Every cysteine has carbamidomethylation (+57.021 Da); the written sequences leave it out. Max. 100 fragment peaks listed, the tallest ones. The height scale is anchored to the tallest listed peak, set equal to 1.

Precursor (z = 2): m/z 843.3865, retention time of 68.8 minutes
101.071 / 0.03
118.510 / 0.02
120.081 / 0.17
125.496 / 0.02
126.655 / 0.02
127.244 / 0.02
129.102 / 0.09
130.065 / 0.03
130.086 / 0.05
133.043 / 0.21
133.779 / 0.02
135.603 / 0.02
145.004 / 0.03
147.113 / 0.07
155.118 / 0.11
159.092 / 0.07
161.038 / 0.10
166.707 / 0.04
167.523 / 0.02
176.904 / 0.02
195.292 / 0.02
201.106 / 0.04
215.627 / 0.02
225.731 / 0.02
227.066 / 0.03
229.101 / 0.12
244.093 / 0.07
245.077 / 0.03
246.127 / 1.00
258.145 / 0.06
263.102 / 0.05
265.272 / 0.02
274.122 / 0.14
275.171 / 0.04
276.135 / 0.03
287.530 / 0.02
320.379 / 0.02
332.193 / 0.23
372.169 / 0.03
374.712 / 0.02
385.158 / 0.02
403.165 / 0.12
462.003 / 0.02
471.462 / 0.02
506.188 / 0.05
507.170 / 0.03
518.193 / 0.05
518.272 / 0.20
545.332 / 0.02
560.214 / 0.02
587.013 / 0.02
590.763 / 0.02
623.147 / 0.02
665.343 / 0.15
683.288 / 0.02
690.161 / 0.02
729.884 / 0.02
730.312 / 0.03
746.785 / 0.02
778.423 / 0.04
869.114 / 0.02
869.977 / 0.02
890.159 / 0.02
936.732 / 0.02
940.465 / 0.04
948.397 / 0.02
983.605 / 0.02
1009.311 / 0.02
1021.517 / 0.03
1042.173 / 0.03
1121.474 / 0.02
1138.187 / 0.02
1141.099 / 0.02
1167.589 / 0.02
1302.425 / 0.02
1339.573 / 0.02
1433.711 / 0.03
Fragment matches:
m/z 147.11: y1
m/z 275.17: y2
m/z 332.19: y3
m/z 518.27: y4
m/z 665.34: y5
m/z 778.42: y6
m/z 1021.52: y8
m/z 274.12: b2
m/z 403.17: b3
m/z 518.19: b4
m/z 129.10: y1-H2O
m/z 130.09: y1-NH3
m/z 258.15: y2-NH3
m/z 385.16: b3-H2O
m/z 133.04: a1
m/z 246.13: a2
m/z 227.07: int(ED-H2O)
m/z 244.09: int(DQ)
m/z 245.08: int(ED)
m/z 263.10: int(DF)
m/z 372.17: int(WGQ)
m/z 506.19: int(DFDQ)
m/z 507.17: int(EDFD)
m/z 101.07: imm. Q
m/z 120.08: imm. F
m/z 159.09: imm. W
Candidate: CLEDFDQIFWGQK (0.99)
Elemental formula: C77H108N18O23S; Monoisotopic mass: 1684.7555 Da; Explained intensity: 68%

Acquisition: Taxon: Homo sapiens. Sample details: clinical group: histologically normal; time: adult; material: platelets; extract: basic reversed-phase peptide fractionation; method: basic reversed-phase fractionation, LTQ Orbitrap Velos; fraction: 20. How were the ions fragmented? By HCD.